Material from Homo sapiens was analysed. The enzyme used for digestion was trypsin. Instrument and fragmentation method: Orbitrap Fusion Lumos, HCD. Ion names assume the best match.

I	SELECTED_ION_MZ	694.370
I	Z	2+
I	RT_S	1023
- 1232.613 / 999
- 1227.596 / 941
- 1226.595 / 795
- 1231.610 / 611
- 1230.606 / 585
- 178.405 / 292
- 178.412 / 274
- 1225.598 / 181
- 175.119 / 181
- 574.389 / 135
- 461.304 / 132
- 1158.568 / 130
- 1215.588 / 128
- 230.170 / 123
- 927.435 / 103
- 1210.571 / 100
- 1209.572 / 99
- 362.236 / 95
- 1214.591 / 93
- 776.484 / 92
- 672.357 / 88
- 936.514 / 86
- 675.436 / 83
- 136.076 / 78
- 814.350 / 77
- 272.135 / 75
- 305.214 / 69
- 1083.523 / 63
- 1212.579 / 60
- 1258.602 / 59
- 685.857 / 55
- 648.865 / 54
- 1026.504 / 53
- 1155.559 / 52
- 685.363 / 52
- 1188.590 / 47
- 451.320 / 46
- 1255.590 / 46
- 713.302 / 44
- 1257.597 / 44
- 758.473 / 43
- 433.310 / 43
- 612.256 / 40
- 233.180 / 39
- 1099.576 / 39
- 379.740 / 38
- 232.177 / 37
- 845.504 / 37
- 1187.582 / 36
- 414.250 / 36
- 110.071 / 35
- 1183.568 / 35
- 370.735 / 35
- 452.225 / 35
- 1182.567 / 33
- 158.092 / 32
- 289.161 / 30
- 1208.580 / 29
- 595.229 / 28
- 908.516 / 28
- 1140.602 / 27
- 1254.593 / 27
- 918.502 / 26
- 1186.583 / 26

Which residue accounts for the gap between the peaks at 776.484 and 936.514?
Between the peaks lies a gap of 160.030, matching cysteine (C) with carbamidomethylation, for which the residue mass is 160.031.

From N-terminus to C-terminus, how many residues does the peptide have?
Length: 9 residues.

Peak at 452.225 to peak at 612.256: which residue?
The residue matching the gap of 160.031 is cysteine (C) with carbamidomethylation, residue mass 160.031.

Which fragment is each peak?
| m/z | ion |
|---|---|
| 136.076 | Imm-Y |
| 158.092 | y1-NH3 |
| 175.119 | y1 |
| 272.135 | y2-NH3 |
| 289.161 | y2 |
| 305.214 | whole tag |
| 362.236 | b1 |
| 433.310 | a2 |
| 452.225 | y3 |
| 461.304 | b2 |
| 574.389 | b3 |
| 595.229 | y4-NH3 |
| 612.256 | y4 |
| 675.436 | b4 |
| 685.363 | p-H2O(2+) |
| 685.857 | p-NH3(2+) |
| 713.302 | y5 |
| 758.473 | b5-H2O |
| 776.484 | b5 |
| 814.350 | y6 |
| 908.516 | a6 |
| 918.502 | b6-H2O |
| 927.435 | y7 |
| 936.514 | b6 |
| 1026.504 | y8 |
| 1099.576 | b7 |

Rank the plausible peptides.
(tmtpro)-GVLTTC(cam)YNR (confidence 99%)

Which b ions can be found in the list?
b1, b2, b3, b4, b5, b6 and b7.

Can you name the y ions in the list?
y1, y2, y3, y4, y5, y6, y7 and y8.

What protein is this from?
EARP and GARP complex-interacting protein 1 (EIPR1, Q53HC9), residues 78 to 86.